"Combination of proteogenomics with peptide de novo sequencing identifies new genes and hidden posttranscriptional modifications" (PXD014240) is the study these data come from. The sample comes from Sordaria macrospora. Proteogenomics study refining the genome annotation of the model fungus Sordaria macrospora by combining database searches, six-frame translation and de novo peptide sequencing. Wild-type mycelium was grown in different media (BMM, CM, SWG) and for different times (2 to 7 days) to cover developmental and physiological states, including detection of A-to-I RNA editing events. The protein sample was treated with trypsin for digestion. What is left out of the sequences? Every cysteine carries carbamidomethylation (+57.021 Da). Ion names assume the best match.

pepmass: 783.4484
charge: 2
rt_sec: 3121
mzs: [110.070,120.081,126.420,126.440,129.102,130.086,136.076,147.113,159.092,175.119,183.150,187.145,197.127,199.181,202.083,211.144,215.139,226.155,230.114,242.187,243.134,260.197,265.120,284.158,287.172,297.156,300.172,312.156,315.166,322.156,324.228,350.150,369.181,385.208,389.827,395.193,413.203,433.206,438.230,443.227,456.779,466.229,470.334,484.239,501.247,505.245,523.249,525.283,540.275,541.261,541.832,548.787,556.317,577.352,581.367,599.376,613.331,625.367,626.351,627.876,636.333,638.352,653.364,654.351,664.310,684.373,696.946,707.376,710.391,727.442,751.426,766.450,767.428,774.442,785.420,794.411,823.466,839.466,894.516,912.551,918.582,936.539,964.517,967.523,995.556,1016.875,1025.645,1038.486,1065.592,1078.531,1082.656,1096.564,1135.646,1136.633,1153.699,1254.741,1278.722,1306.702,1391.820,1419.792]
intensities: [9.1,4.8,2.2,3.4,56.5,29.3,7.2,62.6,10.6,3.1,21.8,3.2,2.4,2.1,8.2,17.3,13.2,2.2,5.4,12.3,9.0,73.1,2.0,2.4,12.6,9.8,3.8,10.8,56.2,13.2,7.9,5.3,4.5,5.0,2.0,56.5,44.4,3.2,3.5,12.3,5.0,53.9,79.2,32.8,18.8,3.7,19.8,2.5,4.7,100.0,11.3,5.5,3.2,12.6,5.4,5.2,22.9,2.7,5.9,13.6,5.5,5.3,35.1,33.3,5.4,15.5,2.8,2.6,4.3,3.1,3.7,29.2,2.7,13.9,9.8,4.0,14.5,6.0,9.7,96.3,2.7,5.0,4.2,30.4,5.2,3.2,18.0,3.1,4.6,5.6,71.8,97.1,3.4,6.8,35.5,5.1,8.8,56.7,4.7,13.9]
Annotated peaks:
147.113,y1
260.197,y2
470.334,y4
599.376,y5
727.442,y6
912.551,y8
456.779,y8 2+
1025.645,y9
1082.656,y10
541.832,y10 2+
1153.699,y11
577.352,y11 2+
1254.741,y12
627.876,y12 2+
312.156,b3
413.203,b4
484.239,b5
541.261,b6
654.351,b7
839.466,b9
967.523,b10
1096.564,b11
548.787,b11 2+
1306.702,b13
1419.792,b14
710.391,b14 2+
129.102,y1-H2O
130.086,y1-NH3
242.187,y2-H2O
581.367,y5-H2O
766.450,y7-H2O
767.428,y7-NH3
395.193,b4-H2O
466.229,b5-H2O
523.249,b6-H2O
636.333,b7-H2O
540.275,b11-NH3 2+
284.158,a3
385.208,a4
626.351,a7
774.442,precursor-H2O 2+
183.150,internal PI-CO
187.145,internal LT-CO
197.127,internal LT-H2O
211.144,internal PI
215.139,internal LT
230.114,internal TAG
324.228,internal PII
443.227,internal KGQE
Peptide candidates:
- [-17.0265]-QSLTAGIKGQEPIIK | 99%
Mods: cyclisation to pyroglutamate on the N-terminus
Theoretical neutral mass: 1564.8825 Da
Error: -0.1 ppm
Share of listed intensity explained: 77%
Bonds covered: 10 of 14
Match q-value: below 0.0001
Source protein: Nuclear movement protein nudC (SMACR_05775, A0A8S8ZL94)
Position in protein: 62-76
Precursor neutral mass: 1564.882 Da